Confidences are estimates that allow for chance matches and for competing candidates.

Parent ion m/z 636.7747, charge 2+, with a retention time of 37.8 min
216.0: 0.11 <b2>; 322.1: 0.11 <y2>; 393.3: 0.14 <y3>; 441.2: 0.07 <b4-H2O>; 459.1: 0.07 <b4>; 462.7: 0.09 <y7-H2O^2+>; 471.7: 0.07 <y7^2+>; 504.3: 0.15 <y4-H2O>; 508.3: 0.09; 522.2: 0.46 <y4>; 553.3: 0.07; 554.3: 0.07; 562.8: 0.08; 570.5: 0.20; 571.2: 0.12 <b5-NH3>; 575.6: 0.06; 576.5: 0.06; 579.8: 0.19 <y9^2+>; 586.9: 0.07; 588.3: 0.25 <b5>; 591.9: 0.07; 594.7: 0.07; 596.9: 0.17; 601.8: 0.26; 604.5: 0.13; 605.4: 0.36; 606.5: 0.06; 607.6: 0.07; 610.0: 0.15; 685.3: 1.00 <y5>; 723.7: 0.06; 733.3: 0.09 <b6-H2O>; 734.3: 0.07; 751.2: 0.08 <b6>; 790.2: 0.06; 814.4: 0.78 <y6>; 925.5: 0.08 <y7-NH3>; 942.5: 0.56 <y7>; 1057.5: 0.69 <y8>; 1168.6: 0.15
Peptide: NTDQEYT(+27.99)AFR (prob. 90%)
Precursor error: -5.5 ppm
Cleavages seen: 8 of 9
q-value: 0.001

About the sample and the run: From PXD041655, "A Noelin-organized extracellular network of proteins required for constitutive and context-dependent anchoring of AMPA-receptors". Organisms in this study: Mus musculus and Rattus norvegicus. The protein sample was treated with trypsin for digestion. Fragmentation type: CID. Fragments were measured at unit resolution, so match them within 0.5 m/z.